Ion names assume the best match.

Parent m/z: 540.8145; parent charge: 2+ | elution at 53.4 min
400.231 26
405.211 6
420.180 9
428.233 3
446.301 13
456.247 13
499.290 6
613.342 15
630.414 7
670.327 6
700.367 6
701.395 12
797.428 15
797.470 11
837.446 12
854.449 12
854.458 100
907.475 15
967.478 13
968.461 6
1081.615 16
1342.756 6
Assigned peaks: 400.23 y3 | 613.34 y5 | 700.37 y6 | 797.43 y7 | 854.45 y8
Match: ILGPSNVPQR, probability 0.99
Modifications: none | Molecular formula: C47H81N15O14 | Error: +5.3 ppm | Backbone bonds with an ion: 5 of 9 | Precursor neutral mass: 1079.614 Da | Residues whose order the peaks leave open: N6-V7, P8-R10

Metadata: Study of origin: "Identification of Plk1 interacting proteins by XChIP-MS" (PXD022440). The material is from Xenopus laevis. The study asks which chromatin-bound and nuclear proteins interact with Polo-like kinase 1 during unperturbed DNA replication in Xenopus egg extracts. Sperm nuclei replicated in extract for 15 or 60 minutes were cross-linked, their chromatin was sheared, and it was immunoprecipitated with anti-Plk1 or pre-immune control serum before shotgun proteomics. Recorded for this sample: material: chromatin immunoprecipitate from sperm nuclei replicated in egg extract; extract: formaldehyde cross-linked chromatin immunoprecipitation, in-gel tryptic digest. Proteolysis was carried out with trypsin. Instrument: TripleTOF 4600.